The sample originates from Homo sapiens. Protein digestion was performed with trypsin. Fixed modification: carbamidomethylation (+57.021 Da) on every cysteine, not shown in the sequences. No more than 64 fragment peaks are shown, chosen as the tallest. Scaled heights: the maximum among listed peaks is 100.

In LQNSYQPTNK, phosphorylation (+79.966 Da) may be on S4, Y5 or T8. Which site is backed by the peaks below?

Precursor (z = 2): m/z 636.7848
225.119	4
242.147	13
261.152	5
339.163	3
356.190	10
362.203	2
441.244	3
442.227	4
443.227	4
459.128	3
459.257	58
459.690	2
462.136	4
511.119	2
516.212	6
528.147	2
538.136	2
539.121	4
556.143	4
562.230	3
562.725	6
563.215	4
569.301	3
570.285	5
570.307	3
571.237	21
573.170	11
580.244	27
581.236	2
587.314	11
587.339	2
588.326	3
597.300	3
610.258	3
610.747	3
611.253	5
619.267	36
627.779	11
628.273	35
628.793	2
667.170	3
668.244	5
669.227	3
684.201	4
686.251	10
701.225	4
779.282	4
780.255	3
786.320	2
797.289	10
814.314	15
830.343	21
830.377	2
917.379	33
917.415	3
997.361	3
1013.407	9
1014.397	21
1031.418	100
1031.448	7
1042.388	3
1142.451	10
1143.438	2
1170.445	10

Ion evidence (b4 at 443.227 and y6 at 830.343) fits Y5, not S4. ion(s): y4 at 459.257, y5 at 587.314 and b6 at 814.314 | fits: Y5 | does not fit: T8. The site is Y5: LQNSY(ph)QPTNK.

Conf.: 99%
Fragment annotation:
* 225.12 = b2-NH3
* 242.15 = b2
* 261.15 = y2
* 339.16 = b3-NH3
* 356.19 = b3
* 362.20 = y3
* 441.24 = y4-H2O
* 442.23 = y4-NH3
* 443.23 = b4
* 459.13 = int SY(ph)Q
* 459.26 = y4
* 516.21 = y8^2
* 569.30 = y5-H2O
* 570.29 = y5-NH3
* 571.24 = y9-H2O^2
* 573.17 = int QNSY(ph)
* 580.24 = y9^2
* 587.31 = y5
* 627.78 = precursor-H2O^2
* 628.27 = precursor-NH3^2
* 668.24 = b5-H2O
* 669.23 = b5-NH3
* 686.25 = b5
* 786.32 = a6
* 797.29 = b6-NH3
* 814.31 = b6
* 830.34 = y6
* 917.38 = y7
* 1013.41 = y8-H2O
* 1014.40 = y8-NH3
* 1031.42 = y8
* 1142.45 = y9-NH3